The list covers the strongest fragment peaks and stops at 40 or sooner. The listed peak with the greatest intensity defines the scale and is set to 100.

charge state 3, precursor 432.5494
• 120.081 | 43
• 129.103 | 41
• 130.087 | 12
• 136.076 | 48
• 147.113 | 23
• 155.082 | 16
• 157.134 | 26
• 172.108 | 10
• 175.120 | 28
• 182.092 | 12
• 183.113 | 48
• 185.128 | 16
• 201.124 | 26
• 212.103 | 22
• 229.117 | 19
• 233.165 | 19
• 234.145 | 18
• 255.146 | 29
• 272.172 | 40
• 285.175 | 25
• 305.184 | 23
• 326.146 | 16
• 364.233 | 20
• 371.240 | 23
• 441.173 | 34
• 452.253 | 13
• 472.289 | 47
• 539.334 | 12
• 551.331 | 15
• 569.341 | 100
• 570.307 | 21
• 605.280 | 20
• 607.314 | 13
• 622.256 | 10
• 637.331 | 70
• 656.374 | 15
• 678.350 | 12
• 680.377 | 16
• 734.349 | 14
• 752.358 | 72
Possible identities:
- QAPNNDSPTVPR | 0.99
Modifications: none
Theoretical neutral mass: 1294.6266 Da
Precursor error: -0.2 ppm
Cleavages seen: 6 of 11
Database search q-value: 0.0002
Measured neutral mass: 1294.626 Da
Fragment matches: {"172.108": "a2+", "175.120": "y1+", "182.092": "b2-H2O+", "255.146": "y2-NH3+", "272.172": "y2+", "285.175": "y5++", "326.146": "internal-PNN", "371.240": "y3+", "441.173": "internal-PNND", "472.289": "y4+", "551.331": "y5-H2O+", "569.341": "y5+", "622.256": "b6-H2O+", "656.374": "y6+"}
Likely co-fragmented peptide: LDGGAFASK (2+, m/z 433.22): y1+ 147.113, b2+ 229.117, y2+ 234.145, y3+ 305.184, y4+ 452.253, y7+ 637.331, y8+ 752.358

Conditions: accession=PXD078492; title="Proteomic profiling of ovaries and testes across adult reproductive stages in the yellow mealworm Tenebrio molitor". Sample: Tenebrio molitor. Sample conditions: material: ovary; time: 1 days post-eclosion. Proteins were proteolysed with trypsin. Instrument used: Q Exactive HF. Fragmentation used: HCD.